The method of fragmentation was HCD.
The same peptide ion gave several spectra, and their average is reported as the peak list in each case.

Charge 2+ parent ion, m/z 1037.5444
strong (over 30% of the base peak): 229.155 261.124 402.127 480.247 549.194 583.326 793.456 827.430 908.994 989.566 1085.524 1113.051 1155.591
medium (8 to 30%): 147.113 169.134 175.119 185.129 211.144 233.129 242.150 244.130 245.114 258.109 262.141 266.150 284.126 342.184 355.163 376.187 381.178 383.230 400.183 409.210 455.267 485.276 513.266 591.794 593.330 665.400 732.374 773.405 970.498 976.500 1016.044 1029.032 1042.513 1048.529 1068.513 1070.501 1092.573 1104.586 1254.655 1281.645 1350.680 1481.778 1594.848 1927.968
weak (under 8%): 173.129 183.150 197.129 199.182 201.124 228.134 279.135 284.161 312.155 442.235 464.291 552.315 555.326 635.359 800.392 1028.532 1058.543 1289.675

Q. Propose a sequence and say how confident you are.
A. (carb)-VDVRDATGIDPVSLIAFDK
Certainty: 0.99

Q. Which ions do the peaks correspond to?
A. {"y1": 147.113, "y2": 262.141, "y3": 409.210, "y4": 480.247, "y5": 593.330, "y9": 989.566, "y10": 1104.586, "y17(2+)": 908.994, "b2": 258.109, "b7": 800.392, "b9": 970.498, "b10": 1085.524, "b11(2+)": 591.794, "b12": 1281.645, "b15": 1594.848, "b18": 1927.968, "y2-18": 244.130, "y2-17": 245.114, "b13-18": 1350.680, "b14-18(2+)": 732.374, "precursor-18(2+)": 1028.532, "precursor-17(2+)": 1029.032, "PV-28 internal": 169.134, "SL-28 internal": 173.129, "IA internal": 185.129, "PV internal": 197.129, "SL internal": 201.124, "PVS-18 internal": 266.150, "PVS internal": 284.161, "DPV internal": 312.155, "VRDA internal": 442.235}

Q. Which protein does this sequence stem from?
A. Large ribosomal subunit protein uL4 (rplD, P60723), residues 167 to 185.

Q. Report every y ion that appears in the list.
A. y1, y2, y3, y4, y5, y9, y10 and y17.